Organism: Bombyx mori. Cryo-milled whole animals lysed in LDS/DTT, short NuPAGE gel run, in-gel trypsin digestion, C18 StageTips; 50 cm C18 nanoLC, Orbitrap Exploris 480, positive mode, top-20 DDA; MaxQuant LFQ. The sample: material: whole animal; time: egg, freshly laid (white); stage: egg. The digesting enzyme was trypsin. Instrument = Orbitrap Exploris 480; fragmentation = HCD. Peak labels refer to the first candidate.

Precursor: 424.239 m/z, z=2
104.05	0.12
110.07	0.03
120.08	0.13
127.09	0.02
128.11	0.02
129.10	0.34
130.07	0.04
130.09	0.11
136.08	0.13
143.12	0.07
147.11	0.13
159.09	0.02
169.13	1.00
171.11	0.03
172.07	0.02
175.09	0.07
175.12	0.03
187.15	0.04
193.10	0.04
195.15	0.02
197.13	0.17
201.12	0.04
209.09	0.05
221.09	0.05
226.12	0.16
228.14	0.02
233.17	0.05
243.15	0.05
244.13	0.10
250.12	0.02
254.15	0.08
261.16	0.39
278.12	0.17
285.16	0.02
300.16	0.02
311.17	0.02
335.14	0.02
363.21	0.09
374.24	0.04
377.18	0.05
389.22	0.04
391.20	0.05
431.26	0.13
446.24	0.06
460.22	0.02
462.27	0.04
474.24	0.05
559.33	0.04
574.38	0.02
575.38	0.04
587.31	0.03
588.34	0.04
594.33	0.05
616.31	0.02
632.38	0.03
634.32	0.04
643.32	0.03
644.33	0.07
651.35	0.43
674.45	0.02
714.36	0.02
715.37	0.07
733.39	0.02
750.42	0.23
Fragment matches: 147.11 = y1+ +K; 261.16 = y2+ +N; 374.24 = y3+ +I; 431.26 = y4+ +G; 594.33 = y5+ +Y; 651.35 = y6+ +G; 750.42 = y7+ +V; 197.13 = b2+ +PV; 254.15 = b3+ +G; 474.24 = b5+ +YG; 129.10 = y1-H2O+; 130.09 = y1-NH3+; 243.15 = y2-H2O+; 244.13 = y2-NH3+; 634.32 = y6-NH3+; 733.39 = y7-NH3+; 169.13 = a2+; 446.24 = a5+; 143.12 = int. GI-CO; 171.11 = int. GI; 193.10 = int. GY-CO; 221.09 = int. GY; 228.14 = int. IN; 278.12 = int. GYG; 285.16 = int. GIN; 377.18 = int. VGYG; 391.20 = int. GYGI; 136.08 = immonium Y
Putative peptide: PVGYGINK
Confidence in the match: almost certain, 99%
Formula: C39H62N10O11; Intensity explained: 72%; Backbone bonds with an ion: 7 of 7; Protein: Elongation factor 1-beta' (P29522); Species: Bombyx mori; Neutral mass: 846.463 Da; Residues the ladder does not order: none